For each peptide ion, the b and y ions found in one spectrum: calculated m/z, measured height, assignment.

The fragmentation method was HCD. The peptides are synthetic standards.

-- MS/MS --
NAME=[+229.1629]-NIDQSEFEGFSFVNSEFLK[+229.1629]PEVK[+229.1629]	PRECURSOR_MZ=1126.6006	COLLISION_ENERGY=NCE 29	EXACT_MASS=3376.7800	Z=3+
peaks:
m_z:344.21; relInt:14; label:b1,
m_z:376.28; relInt:36; label:y1,
m_z:457.30; relInt:12; label:b2,
m_z:475.34; relInt:10; label:y2,
m_z:529.85; relInt:13; label:y5 2+,
m_z:572.32; relInt:45; label:b3,
m_z:586.39; relInt:5; label:y6 2+,
m_z:659.93; relInt:11; label:y7 2+,
m_z:700.38; relInt:11; label:b4,
m_z:701.44; relInt:100; label:y4,
m_z:767.97; relInt:7; label:y9 2+,
m_z:787.41; relInt:8; label:b5,
m_z:824.99; relInt:13; label:y10 2+,
m_z:874.52; relInt:7; label:y11 2+,
m_z:916.46; relInt:25; label:b6,
m_z:948.06; relInt:5; label:y12 2+,
m_z:1058.70; relInt:24; label:y5,
m_z:1063.53; relInt:12; label:b7,
m_z:1093.62; relInt:10; label:y15 2+,
m_z:1171.78; relInt:9; label:y6,
m_z:1192.57; relInt:19; label:b8,
m_z:1231.67; relInt:6; label:y17 2+,
m_z:1249.59; relInt:8; label:b9,
m_z:1318.85; relInt:10; label:y7,
m_z:1339.18; relInt:33; label:b19 2+,
m_z:1339.71; relInt:64; label:y19 2+,
m_z:1396.66; relInt:11; label:b10,
m_z:1403.74; relInt:9; label:y20 2+,
m_z:1447.89; relInt:4; label:y8,
m_z:1452.23; relInt:6; label:b21 2+,
m_z:1483.69; relInt:7; label:b11,
m_z:1648.97; relInt:6; label:y10

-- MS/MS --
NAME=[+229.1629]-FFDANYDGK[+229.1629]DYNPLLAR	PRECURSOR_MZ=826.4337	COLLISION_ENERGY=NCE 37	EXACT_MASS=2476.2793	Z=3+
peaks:
m_z:175.12; relInt:42; label:y1,
m_z:246.16; relInt:10; label:y2,
m_z:342.21; relInt:5; label:y6 2+,
m_z:359.24; relInt:6; label:y3,
m_z:377.24; relInt:30; label:b1,
m_z:472.32; relInt:2; label:y4,
m_z:524.31; relInt:12; label:b2,
m_z:569.38; relInt:22; label:y5,
m_z:639.33; relInt:65; label:b3,
m_z:659.89; relInt:3; label:y9 2+,
m_z:683.42; relInt:8; label:y6,
m_z:688.40; relInt:100; label:y10 2+,
m_z:710.37; relInt:14; label:b4,
m_z:745.91; relInt:6; label:y11 2+,
m_z:758.90; relInt:6; label:b9 2+,
m_z:816.41; relInt:34; label:b10 2+,
m_z:824.41; relInt:21; label:b5,
m_z:827.44; relInt:6; label:y12 2+,
m_z:846.48; relInt:49; label:y7,
m_z:884.46; relInt:6; label:y13 2+,
m_z:897.94; relInt:8; label:b11 2+,
m_z:919.98; relInt:32; label:y14 2+,
m_z:954.96; relInt:39; label:b12 2+,
m_z:961.51; relInt:9; label:y8,
m_z:977.50; relInt:7; label:y15 2+,
m_z:987.48; relInt:5; label:b6,
m_z:1003.49; relInt:5; label:b13 2+,
m_z:1051.03; relInt:12; label:y16 2+,
m_z:1060.03; relInt:7; label:b14 2+,
m_z:1102.50; relInt:28; label:b7,
m_z:1116.57; relInt:3; label:b15 2+,
m_z:1152.09; relInt:10; label:b16 2+,
m_z:1375.79; relInt:5; label:y10,
m_z:1490.82; relInt:2; label:y11,
m_z:1653.88; relInt:1; label:y12

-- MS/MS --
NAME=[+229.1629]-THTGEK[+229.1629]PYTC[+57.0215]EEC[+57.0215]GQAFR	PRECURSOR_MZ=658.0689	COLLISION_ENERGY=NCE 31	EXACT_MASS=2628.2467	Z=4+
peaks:
m_z:175.12; relInt:18; label:y1,
m_z:234.64; relInt:3; label:b2 2+,
m_z:285.17; relInt:5; label:b3 2+,
m_z:322.19; relInt:8; label:y2,
m_z:331.22; relInt:3; label:b1,
m_z:369.67; relInt:10; label:y6 2+,
m_z:371.55; relInt:20; label:b6 3+,
m_z:378.20; relInt:13; label:b5 2+,
m_z:393.22; relInt:17; label:y3,
m_z:403.90; relInt:8; label:b7 3+,
m_z:458.26; relInt:14; label:b8 3+,
m_z:468.28; relInt:14; label:b2,
m_z:491.94; relInt:13; label:b9 3+,
m_z:521.28; relInt:12; label:y4,
m_z:545.29; relInt:19; label:b10 3+,
m_z:556.83; relInt:100; label:b6 2+,
m_z:578.30; relInt:49; label:y5,
m_z:588.30; relInt:40; label:b11 3+,
m_z:631.31; relInt:42; label:b12 3+,
m_z:684.66; relInt:6; label:b13 3+,
m_z:686.88; relInt:22; label:b8 2+,
m_z:737.41; relInt:26; label:b9 2+,
m_z:738.34; relInt:69; label:y6,
m_z:755.39; relInt:8; label:b5,
m_z:817.42; relInt:5; label:b10 2+,
m_z:867.38; relInt:41; label:y7,
m_z:881.95; relInt:19; label:b11 2+,
m_z:937.94; relInt:7; label:y13 2+,
m_z:946.47; relInt:23; label:b12 2+,
m_z:996.42; relInt:25; label:y8,
m_z:1030.97; relInt:4; label:y15 2+,
m_z:1156.45; relInt:16; label:y9,
m_z:1257.50; relInt:11; label:y10

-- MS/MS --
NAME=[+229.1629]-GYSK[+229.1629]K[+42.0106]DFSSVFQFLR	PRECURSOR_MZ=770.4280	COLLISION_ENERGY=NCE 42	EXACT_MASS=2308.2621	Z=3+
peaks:
m_z:175.12; relInt:72; label:y1,
m_z:287.19; relInt:17; label:b1,
m_z:288.20; relInt:12; label:y2,
m_z:435.27; relInt:11; label:y3,
m_z:447.78; relInt:16; label:b4 2+,
m_z:450.26; relInt:10; label:b2,
m_z:532.83; relInt:10; label:b5 2+,
m_z:537.29; relInt:6; label:b3,
m_z:563.33; relInt:6; label:y4,
m_z:590.34; relInt:100; label:b6 2+,
m_z:663.88; relInt:11; label:b7 2+,
m_z:707.39; relInt:26; label:b8 2+,
m_z:710.40; relInt:12; label:y5,
m_z:750.91; relInt:50; label:b9 2+,
m_z:800.44; relInt:27; label:b10 2+,
m_z:873.98; relInt:12; label:b11 2+,
m_z:896.50; relInt:11; label:y7,
m_z:938.01; relInt:10; label:b12 2+,
m_z:983.53; relInt:16; label:y8,
m_z:1012.05; relInt:6; label:y14 2+,
m_z:1068.08; relInt:10; label:b14 2+,
m_z:1130.60; relInt:37; label:y9,
m_z:1245.63; relInt:7; label:y10,
m_z:1415.73; relInt:9; label:y11

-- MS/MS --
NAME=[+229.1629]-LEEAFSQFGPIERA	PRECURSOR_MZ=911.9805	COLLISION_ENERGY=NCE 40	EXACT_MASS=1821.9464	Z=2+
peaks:
m_z:246.16; relInt:37; label:y2,
m_z:343.25; relInt:74; label:b1,
m_z:375.20; relInt:13; label:y3,
m_z:472.30; relInt:79; label:b2,
m_z:585.34; relInt:18; label:y5,
m_z:601.34; relInt:100; label:b3,
m_z:642.36; relInt:29; label:y6,
m_z:672.38; relInt:94; label:b4,
m_z:789.43; relInt:20; label:y7,
m_z:819.45; relInt:64; label:b5,
m_z:906.48; relInt:37; label:b6,
m_z:917.48; relInt:15; label:y8,
m_z:1004.52; relInt:25; label:y9,
m_z:1034.54; relInt:41; label:b7,
m_z:1151.58; relInt:30; label:y10,
m_z:1181.60; relInt:11; label:b8,
m_z:1222.62; relInt:34; label:y11,
m_z:1238.63; relInt:26; label:b9,
m_z:1351.66; relInt:22; label:y12,
m_z:1480.71; relInt:26; label:y13,
m_z:1577.80; relInt:6; label:b12